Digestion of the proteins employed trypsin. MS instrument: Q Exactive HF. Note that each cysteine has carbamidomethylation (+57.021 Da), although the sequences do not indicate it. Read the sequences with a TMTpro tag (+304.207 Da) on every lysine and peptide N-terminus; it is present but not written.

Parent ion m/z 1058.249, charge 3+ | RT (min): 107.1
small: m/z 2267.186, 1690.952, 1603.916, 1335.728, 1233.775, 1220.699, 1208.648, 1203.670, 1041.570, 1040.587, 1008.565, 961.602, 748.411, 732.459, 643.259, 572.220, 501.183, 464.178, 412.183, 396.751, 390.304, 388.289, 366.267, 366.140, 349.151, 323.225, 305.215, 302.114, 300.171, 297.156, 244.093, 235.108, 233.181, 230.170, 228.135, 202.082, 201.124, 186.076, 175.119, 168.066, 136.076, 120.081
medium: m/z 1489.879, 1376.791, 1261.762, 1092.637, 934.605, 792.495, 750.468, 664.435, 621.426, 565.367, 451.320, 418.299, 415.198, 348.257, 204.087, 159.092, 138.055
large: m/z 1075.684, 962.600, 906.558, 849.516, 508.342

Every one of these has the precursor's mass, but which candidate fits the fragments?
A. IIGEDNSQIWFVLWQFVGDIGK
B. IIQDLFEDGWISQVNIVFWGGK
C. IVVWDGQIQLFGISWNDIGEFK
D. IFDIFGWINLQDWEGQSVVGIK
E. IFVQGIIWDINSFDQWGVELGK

Answer: E
Tally of matched b and y ions: 4 for A, 5 for B, 3 for C, 6 for D and 21 for E.

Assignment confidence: 0.99
Fragment ions: 962.60 (b6) | 849.52 (b5) | 1075.68 (b7) | 508.34 (y2) | 906.56 (y6) | 750.47 (y4) | 621.43 (y3) | 1376.79 (b9) | 792.50 (b4) | 451.32 (y1) | 664.44 (b3) | 1092.64 (y7) | 418.30 (b1) | 1261.76 (b8) | 565.37 (b2) | 159.09 (imm W) | 1489.88 (b10) | 934.61 (a6) | 415.20 (int. IWD) | 2267.19 (b16) | 305.22 (whole tag) | 1335.73 (y9) | 120.08 (imm F) | 732.46 (y4-H2O) | 1690.95 (b12) | 302.11 (int. WD) | 202.08 (int. NS) | 1603.92 (b11) | 1203.67 (y8-NH3) | 228.14 (int. VQ) | 1233.78 (a8) | 235.11 (int. SF) | 1220.70 (y8) | 244.09 (int. DQ) | 464.18 (int. NSFD) | 390.30 (a1) | 300.17 (int. IW) | 349.15 (int. NSF)